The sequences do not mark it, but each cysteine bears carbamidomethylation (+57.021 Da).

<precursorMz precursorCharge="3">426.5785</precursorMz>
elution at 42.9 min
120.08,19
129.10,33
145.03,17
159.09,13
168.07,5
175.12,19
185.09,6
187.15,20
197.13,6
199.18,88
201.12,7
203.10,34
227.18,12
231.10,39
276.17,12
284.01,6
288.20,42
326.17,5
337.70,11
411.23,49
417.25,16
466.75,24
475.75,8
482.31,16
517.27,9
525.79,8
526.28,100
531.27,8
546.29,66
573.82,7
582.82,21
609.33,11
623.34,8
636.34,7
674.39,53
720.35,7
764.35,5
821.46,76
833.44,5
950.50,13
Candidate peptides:
1. LITQ[Deamidated]FKEEIR	high
PTMs: deamidation on Q4
Chemical formula: C58H96N14O18
Matched intensity: 79%
Taxon: Homo sapiens
Order taken from the database: none
Annotated peaks:
120.08,19 imm F
129.10,33 unknown
145.03,17 unknown
159.09,13 unknown
168.07,5 unknown
175.12,19 y1
185.09,6 unknown
187.15,20 unknown
197.13,6 unknown
199.18,88 a2
201.12,7 unknown
203.10,34 internal TQ[Deamidated]-CO
227.18,12 b2
231.10,39 internal TQ[Deamidated]
276.17,12 internal FK
284.01,6 unknown
288.20,42 y2
326.17,5 unknown
337.70,11 y5++
411.23,49 y6++
417.25,16 y3
466.75,24 y7-H2O++
475.75,8 y7++
482.31,16 unknown
517.27,9 y8-H2O++
525.79,8 unknown
526.28,100 y8++
531.27,8 unknown
546.29,66 y4
573.82,7 y9-H2O++
582.82,21 y9++
609.33,11 unknown
623.34,8 unknown
636.34,7 unknown
674.39,53 y5
720.35,7 unknown
764.35,5 unknown
821.46,76 y6
833.44,5 unknown
950.50,13 y7

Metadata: The sample was sourced from Homo sapiens. Protein digestion was performed with trypsin. Fragmentation mode: HCD.